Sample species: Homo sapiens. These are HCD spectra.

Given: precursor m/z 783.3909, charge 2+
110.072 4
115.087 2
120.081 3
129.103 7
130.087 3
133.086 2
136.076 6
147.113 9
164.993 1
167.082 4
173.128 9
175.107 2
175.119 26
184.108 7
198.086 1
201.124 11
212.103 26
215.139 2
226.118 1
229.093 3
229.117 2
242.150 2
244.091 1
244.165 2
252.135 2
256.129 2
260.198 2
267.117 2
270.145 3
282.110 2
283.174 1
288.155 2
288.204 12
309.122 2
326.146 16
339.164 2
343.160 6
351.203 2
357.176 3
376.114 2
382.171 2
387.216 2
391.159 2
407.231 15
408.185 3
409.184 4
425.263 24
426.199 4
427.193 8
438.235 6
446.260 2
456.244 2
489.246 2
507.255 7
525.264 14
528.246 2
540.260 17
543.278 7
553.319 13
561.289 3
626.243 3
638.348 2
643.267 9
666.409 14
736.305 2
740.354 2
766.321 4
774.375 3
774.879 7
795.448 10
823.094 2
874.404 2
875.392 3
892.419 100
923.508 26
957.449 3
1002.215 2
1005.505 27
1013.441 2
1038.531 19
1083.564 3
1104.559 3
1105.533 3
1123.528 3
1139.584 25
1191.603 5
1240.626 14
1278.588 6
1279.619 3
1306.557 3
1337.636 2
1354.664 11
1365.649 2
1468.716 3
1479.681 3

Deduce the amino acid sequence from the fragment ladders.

For precursor m/z 783.3909 and charge 2+: neutral mass 1564.767 Da.

y series, C-terminal residue first, counted from water plus a proton (19.018):
y1 175.119: +156.101 = R
y2 288.204: +113.085 = L/I
y3 425.263: +137.059 = H
y4 553.319: +128.056 = Q
y5 666.409: +113.090 = L/I
y6 795.448: +129.039 = E
y7 923.508: +128.060 = Q
y8 1038.531: +115.023 = D
y9 1139.584: +101.053 = T
y10 1240.626: +101.042 = T
y11 1354.664: +114.038 = N
y12 1468.716: +114.052 = N
What is left from the last y ion to MH+: 97.06 = P

Starting from a proton (1.007), the b series reads from the N-terminus:
b2 212.103: +211.096 = a gap consistent with N + P
b3 326.146: +114.043 = N
b4 427.193: +101.047 = T
b5 528.246: +101.053 = T
b6 643.267: +115.021 = D
b? 1013.441: +370.174 = residues left unassigned

Peptide: PNNTTDQELQHIR | calculated mass: 1564.759 Da. The ladders do not distinguish L from I.

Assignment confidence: very strong, 99%
Assignments: 175.119 y(1), 288.204 y(2), 425.263 y(3), 553.319 y(4), 666.409 y(5), 795.448 y(6), 923.508 y(7), 1038.531 y(8), 1139.584 y(9), 1240.626 y(10), 1354.664 y(11), 1468.716 y(12), 212.103 b(2), 326.146 b(3), 427.193 b(4), 528.246 b(5), 643.267 b(6), 1013.441 b(9), 1278.588 b(11), 561.289 y(9)-H2O^2, 1337.636 y(11)-NH3, 309.122 b(3)-NH3, 409.184 b(4)-H2O, 626.243 b(6)-NH3, 184.108 a(2), 774.375 p-H2O^2, 774.879 p-NH3^2, 229.093 internal NN, 242.150 internal LQ, 244.091 internal DQ, 110.072 imm(H)